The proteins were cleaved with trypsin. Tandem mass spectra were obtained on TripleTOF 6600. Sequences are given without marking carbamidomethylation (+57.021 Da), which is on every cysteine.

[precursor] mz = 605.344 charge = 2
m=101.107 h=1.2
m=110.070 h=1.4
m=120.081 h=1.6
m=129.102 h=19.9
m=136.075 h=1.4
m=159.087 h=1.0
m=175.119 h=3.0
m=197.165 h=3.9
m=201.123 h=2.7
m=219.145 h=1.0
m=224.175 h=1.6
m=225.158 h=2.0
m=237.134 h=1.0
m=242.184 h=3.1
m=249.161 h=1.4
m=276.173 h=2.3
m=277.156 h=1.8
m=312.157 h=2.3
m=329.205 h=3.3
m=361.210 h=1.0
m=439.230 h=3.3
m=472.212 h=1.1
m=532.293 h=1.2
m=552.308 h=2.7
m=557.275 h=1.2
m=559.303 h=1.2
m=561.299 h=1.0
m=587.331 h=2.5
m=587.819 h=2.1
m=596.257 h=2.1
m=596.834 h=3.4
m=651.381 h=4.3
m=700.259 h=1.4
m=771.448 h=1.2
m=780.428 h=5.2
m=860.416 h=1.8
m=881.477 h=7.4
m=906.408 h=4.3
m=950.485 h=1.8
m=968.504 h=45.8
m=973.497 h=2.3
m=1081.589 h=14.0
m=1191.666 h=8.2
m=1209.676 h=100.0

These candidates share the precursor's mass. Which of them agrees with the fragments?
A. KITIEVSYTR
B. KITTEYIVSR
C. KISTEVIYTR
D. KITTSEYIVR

Choose C, KISTEVIYTR. Number of matched b and y ions: 6 for A, 4 for B, 11 for C and 4 for D.

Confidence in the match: 0.99
Labelled peaks:
1209.676 → precursor
968.504 → y_8
1081.589 → y_9
881.477 → y_7
780.428 → y_6
651.381 → y_5
596.834 → precursor-NH3²⁺
439.230 → y_3
242.184 → b_2
175.119 → y_1
552.308 → y_4
225.158 → b_2-NH3
950.485 → y_8-H2O
224.175 → b_2-H2O
136.075 → imm(Y)
101.107 → a_1
559.303 → b_5
532.293 → y_9-H2O²⁺
771.448 → b_7